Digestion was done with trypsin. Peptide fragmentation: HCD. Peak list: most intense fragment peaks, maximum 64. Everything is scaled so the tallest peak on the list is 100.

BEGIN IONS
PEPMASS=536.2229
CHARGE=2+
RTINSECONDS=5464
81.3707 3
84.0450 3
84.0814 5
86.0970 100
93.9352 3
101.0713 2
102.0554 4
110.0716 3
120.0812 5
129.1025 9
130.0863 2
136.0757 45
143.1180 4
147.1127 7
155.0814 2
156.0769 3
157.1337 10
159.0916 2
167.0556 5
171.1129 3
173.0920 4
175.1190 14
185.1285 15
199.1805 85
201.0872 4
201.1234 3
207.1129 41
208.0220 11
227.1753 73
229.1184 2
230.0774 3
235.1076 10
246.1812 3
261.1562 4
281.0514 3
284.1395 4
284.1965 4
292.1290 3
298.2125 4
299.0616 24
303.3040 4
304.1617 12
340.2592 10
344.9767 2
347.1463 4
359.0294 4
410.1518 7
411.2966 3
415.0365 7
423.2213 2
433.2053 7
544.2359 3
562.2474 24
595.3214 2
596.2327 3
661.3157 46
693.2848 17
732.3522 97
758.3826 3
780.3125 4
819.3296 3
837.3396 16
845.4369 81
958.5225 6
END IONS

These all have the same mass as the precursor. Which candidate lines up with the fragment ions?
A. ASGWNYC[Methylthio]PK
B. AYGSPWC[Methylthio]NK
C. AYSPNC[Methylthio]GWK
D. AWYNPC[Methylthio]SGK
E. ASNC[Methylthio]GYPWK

The answer is B.

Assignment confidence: 99%
Interpreted peaks: 147.11 -> y1+, 261.16 -> y2+, 410.15 -> y3+, 596.23 -> y4+, 693.28 -> y5+, 347.15 -> y5++, 780.31 -> y6+, 837.34 -> y7+, 235.11 -> b2+, 292.13 -> b3+, 129.10 -> y1-H2O+, 130.09 -> y1-NH3+, 819.33 -> y7-H2O+, 207.11 -> a2+, 84.08 -> K-NH3 immonium, 136.08 -> Y immonium, 159.09 -> W immonium
Probably co-isolated: LLIAVEEER (2+, m/z 536.31): 175.12 -> y1+, 227.18 -> b2+, 304.16 -> y2+, 340.26 -> b3+, 411.30 -> b4+, 433.21 -> y3+, 562.25 -> y4+, 661.32 -> y5+, 732.35 -> y6+, 845.44 -> y7+, 958.52 -> y8+